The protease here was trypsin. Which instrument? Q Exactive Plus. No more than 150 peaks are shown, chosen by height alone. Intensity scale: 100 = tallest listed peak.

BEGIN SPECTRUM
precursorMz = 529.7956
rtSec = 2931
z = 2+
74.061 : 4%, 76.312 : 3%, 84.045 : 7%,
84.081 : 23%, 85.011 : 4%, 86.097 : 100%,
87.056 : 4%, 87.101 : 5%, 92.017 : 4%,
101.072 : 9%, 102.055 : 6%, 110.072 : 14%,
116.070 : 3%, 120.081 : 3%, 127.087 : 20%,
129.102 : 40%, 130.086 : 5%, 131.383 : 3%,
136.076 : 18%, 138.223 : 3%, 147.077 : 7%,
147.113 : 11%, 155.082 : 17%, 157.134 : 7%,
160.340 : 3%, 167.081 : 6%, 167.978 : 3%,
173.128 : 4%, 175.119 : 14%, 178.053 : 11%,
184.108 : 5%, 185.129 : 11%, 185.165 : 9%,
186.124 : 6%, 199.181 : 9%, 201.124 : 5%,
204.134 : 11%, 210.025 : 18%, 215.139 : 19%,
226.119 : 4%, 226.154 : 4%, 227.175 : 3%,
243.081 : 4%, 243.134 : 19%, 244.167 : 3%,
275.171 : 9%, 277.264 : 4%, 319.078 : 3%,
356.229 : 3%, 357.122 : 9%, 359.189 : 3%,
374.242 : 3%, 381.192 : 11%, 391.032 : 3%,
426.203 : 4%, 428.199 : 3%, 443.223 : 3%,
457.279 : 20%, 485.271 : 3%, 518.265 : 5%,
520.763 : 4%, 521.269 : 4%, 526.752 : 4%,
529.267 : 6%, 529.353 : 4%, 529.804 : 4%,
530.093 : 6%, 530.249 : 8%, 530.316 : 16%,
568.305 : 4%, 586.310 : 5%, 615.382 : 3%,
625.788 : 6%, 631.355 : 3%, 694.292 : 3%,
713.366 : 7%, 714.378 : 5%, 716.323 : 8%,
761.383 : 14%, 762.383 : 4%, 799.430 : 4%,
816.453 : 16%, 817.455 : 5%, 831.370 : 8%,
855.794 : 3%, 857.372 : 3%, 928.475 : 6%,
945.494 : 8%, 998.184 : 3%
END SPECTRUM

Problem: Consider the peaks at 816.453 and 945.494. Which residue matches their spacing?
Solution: Difference 129.041, in line with glutamate (E) (residue mass 129.043).

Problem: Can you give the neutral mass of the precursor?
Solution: (m/z − 1.00728) × 2 = 1057.577 Da.

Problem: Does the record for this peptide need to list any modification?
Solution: No, nothing to report.

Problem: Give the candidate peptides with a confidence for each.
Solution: IENSLQVKQ - 99%

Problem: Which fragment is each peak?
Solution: 147.08 [y1]; 275.17 [y2]; 374.24 [y3]; 615.38 [y5]; 816.45 [y7]; 945.49 [y8]; 243.13 [b2]; 356.23 [y3-H2O]; 485.27 [y4-NH3]; 799.43 [y7-NH3]; 928.48 [y8-NH3]; 426.20 [b4-H2O]; 215.14 [a2]; 443.22 [int(NSLQ)]; 84.05 [imm(E-H2O)]; 84.08 [imm(K-NH3)]; 86.10 [imm(L/I)]; 87.06 [imm(N)]; 101.07 [imm(Q)]; 102.06 [imm(E)]; 87.10 [imm(L/I) M+1]; 817.46 [y7 M+1]

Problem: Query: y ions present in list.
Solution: y1, y2, y3, y5, y7 and y8.

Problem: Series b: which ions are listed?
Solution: b2.

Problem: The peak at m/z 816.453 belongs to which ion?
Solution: The m/z 816.453 peak is y7, meaning the last 7 residues (NSLQVKQ), charge 1+.

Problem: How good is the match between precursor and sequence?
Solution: The calculated m/z is 529.7957, so the error is -0.1 ppm.